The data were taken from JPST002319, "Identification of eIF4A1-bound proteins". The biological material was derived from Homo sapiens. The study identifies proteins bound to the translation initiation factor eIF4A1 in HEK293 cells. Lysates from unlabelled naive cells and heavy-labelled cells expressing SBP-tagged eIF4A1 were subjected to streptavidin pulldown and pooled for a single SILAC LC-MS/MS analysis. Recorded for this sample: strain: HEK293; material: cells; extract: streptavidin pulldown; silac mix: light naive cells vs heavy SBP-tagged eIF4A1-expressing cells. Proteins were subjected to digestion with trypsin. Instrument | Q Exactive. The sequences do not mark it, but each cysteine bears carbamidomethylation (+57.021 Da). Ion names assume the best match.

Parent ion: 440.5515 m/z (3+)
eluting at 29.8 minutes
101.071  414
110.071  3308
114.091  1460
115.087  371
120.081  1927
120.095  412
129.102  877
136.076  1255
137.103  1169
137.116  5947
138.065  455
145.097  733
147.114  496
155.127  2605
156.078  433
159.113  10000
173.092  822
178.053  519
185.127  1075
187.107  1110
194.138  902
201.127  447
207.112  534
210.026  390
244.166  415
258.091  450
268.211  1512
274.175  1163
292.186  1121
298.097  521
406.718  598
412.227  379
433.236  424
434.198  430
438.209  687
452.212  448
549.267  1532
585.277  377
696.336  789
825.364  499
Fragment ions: y1 (155.13); y2 (292.19); y3 (452.21); y4 (549.27); y5 (696.34); b2 (187.11); y1-H2O (137.12); y2-H2O (274.18); a2 (159.11); int(GK(+8)) (194.14); int(PC) (258.09); int(CH) (298.10); int(DGK(+8)E) (438.21); Imm-H (110.07); Imm-F (120.08)
What it could be:
1. SVDGK(+8)EFPCHK(+8) - 0.99
PTMs: a heavy SILAC label on K5 and a heavy SILAC label on K11; Calculated mass: 1318.6311 Da; Matched intensity: 66%; Bonds covered: 6 of 10; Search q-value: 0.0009; Source protein: Inhibitor of Bruton tyrosine kinase (IBTK, Q9P2D0); Species: Homo sapiens; Stretches of unproven order: S1-V2, D3-E6